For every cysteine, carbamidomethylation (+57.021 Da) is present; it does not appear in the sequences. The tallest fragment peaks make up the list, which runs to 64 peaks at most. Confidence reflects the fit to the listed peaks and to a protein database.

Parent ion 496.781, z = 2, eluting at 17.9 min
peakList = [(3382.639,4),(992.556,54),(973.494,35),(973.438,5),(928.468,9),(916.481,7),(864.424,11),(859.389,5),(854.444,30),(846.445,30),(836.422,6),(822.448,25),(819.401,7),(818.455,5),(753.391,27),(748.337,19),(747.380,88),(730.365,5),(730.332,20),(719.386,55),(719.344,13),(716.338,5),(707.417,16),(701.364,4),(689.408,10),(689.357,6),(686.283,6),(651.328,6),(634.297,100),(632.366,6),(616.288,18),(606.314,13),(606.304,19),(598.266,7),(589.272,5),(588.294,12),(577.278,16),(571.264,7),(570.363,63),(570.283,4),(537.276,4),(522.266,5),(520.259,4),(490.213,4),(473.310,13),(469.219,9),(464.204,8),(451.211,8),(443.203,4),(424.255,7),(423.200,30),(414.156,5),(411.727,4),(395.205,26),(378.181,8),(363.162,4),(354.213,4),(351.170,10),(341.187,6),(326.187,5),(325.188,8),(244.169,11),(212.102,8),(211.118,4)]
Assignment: GLDHPNIVK 0.99
Theoretical neutral mass: 991.5451 Da
Backbone bonds with an ion: 7 of 8
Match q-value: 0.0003
Assignments: 473.310 y4, 570.363 y5, 707.417 y6, 354.213 y6²⁺, 822.448 y7, 411.727 y7²⁺, 423.200 b4, 212.102 b4²⁺, 520.259 b5, 634.297 b6, 747.380 b7, 846.445 b8, 616.288 b6-H2O, 395.205 a4, 606.304 a6, 719.386 a7, 818.455 a8, 992.556 precursor, 325.188 internal PNI, 424.255 internal PNIV

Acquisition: Species sampled: Adineta vaga. Conditions of this sample: material: whole animal soluble protein extract. The enzyme used for digestion was trypsin. The peptides were measured on timsTOF Pro.